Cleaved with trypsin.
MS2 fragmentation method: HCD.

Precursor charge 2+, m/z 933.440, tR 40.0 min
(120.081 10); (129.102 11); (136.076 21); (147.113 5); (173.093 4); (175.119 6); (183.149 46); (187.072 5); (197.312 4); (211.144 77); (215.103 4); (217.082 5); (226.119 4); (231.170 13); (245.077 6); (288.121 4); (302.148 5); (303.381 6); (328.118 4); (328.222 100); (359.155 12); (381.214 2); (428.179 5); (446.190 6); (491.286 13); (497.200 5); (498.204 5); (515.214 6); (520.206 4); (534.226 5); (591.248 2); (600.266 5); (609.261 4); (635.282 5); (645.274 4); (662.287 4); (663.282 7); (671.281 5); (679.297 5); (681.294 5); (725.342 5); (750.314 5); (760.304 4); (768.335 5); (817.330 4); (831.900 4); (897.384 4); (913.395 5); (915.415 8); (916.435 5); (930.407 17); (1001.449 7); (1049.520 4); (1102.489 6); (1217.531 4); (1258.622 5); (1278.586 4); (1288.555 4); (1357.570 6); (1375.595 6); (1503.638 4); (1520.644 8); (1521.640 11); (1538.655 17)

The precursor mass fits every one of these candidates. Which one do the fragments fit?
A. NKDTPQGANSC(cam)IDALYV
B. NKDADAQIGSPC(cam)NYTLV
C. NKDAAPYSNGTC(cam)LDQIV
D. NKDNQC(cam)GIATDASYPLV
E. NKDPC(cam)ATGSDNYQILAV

D, i.e. NKDNQC(cam)GIATDASYPLV. Looking at matched b and y ions, we get 0 for A, 1 for B, 1 for C, 14 for D and 0 for E.

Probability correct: 99%
Identified fragments: 136.076 imm Y; 173.093 int AT; 183.149 int PL-28; 187.072 int DA; 211.144 int PL; 217.082 int TD; 226.119 b2-17; 231.170 y2; 288.121 int ATD; 328.222 y3; 359.155 int ATDA; 491.286 y4; 600.266 b5; 609.261 b11^2; 679.297 b13-18^2; 760.304 b6; 817.330 b7; 913.395 b8-17; 930.407 b8; 1001.449 b9; 1102.489 b10; 1217.531 b11; 1288.555 b12; 1357.570 b13-18; 1375.595 b13; 1520.644 b14-18; 1521.640 b14-17; 1538.655 b14